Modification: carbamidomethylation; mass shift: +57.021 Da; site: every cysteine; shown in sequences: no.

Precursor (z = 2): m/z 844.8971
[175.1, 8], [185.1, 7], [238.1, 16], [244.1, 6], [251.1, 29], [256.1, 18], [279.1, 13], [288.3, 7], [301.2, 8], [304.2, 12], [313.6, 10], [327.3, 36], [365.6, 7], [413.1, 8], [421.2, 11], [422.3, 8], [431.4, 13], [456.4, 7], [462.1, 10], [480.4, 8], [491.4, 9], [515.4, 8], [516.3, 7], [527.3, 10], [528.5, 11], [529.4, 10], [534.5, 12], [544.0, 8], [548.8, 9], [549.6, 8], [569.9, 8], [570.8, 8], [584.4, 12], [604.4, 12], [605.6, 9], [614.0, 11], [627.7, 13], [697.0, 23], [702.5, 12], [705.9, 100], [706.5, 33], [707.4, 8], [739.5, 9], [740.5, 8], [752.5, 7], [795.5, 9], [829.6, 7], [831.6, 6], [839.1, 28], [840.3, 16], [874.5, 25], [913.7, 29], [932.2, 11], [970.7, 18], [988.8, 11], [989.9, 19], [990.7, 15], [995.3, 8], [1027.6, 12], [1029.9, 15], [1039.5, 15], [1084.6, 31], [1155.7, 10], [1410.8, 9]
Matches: {"FMPSAAGGGPPDMNAIR": 0.99}
PTMs: none; Formula: C72H113N21O22S2; Calculated monoisotopic mass: 1687.7810 Da; Error: -0.8 ppm; Bonds covered: 9 of 16; Order taken from the database: F1-M2, P3-S4, P10-D12, M13-A15
Peaks accounted for: 175.1 [y1], 251.1 [a2], 279.1 [b2], 288.3 [y2], 456.4 [y4-NH3], 534.5 [b5], 604.4 [y5], 614.0 [y13++], 702.5 [y6-NH3], 705.9 [y15++], 913.7 [y8], 970.7 [y9 or b11], 1027.6 [y10], 1084.6 [y11], 1155.7 [y12], 1410.8 [y15]

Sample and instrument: The material is from Methylorubrum extorquens PA1. Experimental condition: strain: PA1; material: bacterial cells. Digested with trypsin. Instrument: Orbitrap Fusion (fragmentation by HCD). Fragment m/z values are accurate only to about 0.5.